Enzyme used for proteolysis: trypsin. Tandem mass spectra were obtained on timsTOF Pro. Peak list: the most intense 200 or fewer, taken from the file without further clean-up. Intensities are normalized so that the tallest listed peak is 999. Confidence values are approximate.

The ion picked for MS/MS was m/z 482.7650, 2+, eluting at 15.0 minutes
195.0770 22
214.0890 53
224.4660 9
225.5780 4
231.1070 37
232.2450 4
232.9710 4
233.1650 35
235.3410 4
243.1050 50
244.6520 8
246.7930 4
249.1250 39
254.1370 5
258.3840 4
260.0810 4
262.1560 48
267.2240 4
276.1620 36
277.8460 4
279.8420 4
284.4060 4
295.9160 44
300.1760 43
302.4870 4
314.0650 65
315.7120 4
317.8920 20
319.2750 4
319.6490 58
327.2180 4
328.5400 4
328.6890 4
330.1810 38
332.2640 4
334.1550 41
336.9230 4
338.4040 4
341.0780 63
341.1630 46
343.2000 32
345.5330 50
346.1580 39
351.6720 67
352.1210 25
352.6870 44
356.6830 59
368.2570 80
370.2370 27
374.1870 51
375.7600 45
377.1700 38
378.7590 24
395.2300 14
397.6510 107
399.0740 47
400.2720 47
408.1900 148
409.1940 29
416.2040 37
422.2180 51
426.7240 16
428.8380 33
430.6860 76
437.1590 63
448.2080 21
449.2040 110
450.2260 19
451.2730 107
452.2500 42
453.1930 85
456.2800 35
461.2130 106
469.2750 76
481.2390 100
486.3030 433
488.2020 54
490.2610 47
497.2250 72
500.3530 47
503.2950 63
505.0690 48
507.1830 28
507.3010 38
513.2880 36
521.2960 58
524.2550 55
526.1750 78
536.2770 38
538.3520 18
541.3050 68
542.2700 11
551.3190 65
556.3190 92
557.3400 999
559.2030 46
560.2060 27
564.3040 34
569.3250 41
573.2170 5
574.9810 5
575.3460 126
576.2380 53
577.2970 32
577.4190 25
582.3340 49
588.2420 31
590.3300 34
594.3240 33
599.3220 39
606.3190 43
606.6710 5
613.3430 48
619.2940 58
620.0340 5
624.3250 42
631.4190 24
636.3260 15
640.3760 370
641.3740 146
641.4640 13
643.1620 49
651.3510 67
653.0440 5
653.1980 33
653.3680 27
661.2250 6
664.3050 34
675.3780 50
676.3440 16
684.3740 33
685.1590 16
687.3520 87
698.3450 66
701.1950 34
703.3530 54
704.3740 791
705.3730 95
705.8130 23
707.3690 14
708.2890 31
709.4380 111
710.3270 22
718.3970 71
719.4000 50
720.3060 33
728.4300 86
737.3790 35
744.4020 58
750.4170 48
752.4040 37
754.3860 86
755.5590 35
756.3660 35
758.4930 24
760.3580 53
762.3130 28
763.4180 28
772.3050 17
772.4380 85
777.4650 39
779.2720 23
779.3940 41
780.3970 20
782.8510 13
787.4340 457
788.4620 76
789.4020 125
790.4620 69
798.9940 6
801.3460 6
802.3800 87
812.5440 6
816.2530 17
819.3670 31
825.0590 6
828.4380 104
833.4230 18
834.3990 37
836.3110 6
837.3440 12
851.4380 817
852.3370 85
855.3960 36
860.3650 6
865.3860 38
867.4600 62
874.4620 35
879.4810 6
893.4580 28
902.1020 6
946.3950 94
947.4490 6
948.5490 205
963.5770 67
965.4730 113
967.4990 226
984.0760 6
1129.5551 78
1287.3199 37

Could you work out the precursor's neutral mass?
963.515 Da, the result of (m/z minus 1.00728) times 2.

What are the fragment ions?
233.1650 -> a(2); 276.1620 -> y(2); 352.6870 -> y(6)++; 408.1900 -> b(3); 409.1940 -> b(3) isotope; 461.2130 -> b(4)-H2O; 469.2750 -> y(4)-NH3; 486.3030 -> y(4); 557.3400 -> y(5); 640.3760 -> y(6)-CH4SO; 641.3740 -> y(6)-CH4SO isotope; 687.3520 -> y(6)-NH3; 704.3740 -> y(6); 705.3730 -> y(6) isotope; 833.4230 -> y(7)-H2O; 834.3990 -> y(7)-NH3; 851.4380 -> y(7)

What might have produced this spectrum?
IFM(+15.99)APLTR
P(correct): 95%
Other candidates: none in contention

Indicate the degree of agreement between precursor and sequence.
m/z calculated: 482.7679. Resulting error: -5.9 ppm.